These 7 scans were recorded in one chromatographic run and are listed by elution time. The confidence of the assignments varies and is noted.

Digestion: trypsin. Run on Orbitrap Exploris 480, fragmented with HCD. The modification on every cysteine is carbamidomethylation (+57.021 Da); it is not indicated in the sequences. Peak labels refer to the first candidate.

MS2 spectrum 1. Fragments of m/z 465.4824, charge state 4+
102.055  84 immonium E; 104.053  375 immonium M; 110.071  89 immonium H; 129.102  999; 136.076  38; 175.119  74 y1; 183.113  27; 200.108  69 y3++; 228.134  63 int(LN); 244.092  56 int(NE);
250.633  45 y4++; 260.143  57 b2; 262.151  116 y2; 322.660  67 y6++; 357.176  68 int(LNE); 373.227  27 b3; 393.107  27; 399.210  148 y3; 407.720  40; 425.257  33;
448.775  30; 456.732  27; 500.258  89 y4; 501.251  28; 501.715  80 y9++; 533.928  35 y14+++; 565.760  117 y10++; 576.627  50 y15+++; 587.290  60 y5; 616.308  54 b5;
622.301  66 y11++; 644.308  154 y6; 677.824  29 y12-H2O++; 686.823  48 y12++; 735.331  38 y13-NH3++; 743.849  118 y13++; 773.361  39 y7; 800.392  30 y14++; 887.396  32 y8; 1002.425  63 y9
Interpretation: MKLNEIKDNEGSTHSR - 0.99
Monoisotopic mass: 1857.9003 Da | Observed mass: 1857.900 Da

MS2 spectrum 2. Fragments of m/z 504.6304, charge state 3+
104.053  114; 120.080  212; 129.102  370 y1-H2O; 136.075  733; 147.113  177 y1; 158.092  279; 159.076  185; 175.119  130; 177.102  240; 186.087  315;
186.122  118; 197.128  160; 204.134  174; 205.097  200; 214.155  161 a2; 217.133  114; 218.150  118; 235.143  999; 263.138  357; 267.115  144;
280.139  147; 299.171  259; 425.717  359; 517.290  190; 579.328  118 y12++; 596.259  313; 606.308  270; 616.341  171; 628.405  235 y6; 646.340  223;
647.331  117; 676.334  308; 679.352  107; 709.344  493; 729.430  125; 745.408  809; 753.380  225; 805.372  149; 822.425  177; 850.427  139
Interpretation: QLLADASGKPVIATK - 0.60
Observed mass: 1510.869 Da
Probably co-isolated: TGPFSSIDGK (2+, m/z 504.75): 159.08 [b2] | 204.13 [y2] | 606.31 [y6] | 753.38 [y7] | 805.37 [b8] | 850.43 [y8]

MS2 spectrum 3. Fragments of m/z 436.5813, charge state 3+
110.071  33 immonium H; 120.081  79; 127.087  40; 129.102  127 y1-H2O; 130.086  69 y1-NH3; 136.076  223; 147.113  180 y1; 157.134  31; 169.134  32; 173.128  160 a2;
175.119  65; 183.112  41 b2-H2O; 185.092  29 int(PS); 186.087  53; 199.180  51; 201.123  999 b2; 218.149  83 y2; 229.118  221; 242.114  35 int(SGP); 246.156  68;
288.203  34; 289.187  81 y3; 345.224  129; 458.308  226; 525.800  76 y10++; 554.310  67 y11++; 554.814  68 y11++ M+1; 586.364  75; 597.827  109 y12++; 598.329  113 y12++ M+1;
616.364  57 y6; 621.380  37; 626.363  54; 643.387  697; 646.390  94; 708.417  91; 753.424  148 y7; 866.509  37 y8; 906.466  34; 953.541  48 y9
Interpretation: LSGPSLHDLVAAK - 0.99
Monoisotopic mass: 1306.7245 Da | Observed mass: 1306.722 Da
Probably co-isolated: DLGQLVAR (2+, m/z 436.25): 175.12 [y1] | 229.12 [b2] | 246.16 [y2] | 345.22 [y3] | 458.31 [y4] | 586.36 [y5] | 643.39 [y6]

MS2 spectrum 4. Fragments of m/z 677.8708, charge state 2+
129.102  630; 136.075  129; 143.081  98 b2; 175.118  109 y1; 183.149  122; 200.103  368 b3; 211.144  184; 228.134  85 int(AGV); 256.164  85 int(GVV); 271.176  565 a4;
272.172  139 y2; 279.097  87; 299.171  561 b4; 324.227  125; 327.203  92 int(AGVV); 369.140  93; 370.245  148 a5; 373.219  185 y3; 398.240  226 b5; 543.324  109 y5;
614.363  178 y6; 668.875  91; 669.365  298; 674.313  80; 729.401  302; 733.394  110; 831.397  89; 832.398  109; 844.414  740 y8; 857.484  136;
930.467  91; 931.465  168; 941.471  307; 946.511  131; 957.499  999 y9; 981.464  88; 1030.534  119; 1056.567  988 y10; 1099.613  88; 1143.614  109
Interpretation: AAGVVIDDAAVTPR - 0.99
Monoisotopic mass: 1353.7252 Da | Observed mass: 1353.727 Da

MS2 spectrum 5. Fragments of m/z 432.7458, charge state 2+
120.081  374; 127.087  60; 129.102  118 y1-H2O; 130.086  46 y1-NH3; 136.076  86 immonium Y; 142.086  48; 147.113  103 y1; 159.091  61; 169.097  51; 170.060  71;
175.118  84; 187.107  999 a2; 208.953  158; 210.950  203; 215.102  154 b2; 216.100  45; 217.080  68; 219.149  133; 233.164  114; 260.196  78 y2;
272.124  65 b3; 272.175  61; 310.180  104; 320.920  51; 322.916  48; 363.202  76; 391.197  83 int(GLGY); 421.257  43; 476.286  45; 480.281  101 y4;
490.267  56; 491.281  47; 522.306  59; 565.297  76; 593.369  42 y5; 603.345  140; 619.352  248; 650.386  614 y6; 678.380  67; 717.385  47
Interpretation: DVGLGYIK - 0.98
Monoisotopic mass: 863.4753 Da | Observed mass: 863.477 Da

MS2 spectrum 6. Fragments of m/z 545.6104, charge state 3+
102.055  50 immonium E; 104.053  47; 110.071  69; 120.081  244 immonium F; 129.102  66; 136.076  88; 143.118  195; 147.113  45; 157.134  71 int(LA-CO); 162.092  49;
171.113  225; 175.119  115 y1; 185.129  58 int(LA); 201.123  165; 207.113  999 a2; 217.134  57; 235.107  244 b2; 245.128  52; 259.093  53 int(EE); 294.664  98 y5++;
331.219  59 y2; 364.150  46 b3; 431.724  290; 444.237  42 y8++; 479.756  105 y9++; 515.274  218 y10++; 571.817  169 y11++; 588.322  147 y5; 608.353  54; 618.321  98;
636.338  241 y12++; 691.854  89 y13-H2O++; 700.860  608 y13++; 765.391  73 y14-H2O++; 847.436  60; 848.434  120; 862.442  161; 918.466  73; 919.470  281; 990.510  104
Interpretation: SFEELAAAIDGAERR - 0.99
Monoisotopic mass: 1633.8060 Da | Observed mass: 1633.809 Da

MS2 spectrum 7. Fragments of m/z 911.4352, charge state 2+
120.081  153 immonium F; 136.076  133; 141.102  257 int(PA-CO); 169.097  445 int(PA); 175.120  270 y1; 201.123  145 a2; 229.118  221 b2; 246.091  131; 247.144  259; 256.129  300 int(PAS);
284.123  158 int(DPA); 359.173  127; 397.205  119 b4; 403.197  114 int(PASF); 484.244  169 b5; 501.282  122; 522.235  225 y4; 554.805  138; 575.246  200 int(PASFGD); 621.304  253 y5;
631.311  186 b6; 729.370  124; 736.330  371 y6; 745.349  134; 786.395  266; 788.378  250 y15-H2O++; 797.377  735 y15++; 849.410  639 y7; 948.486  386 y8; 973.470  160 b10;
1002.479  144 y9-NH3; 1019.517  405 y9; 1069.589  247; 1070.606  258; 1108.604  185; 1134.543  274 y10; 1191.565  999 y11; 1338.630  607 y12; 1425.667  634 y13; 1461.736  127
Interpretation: IDPASFGDAVIDVMTDR - 0.99
Monoisotopic mass: 1820.8615 Da | Observed mass: 1820.856 Da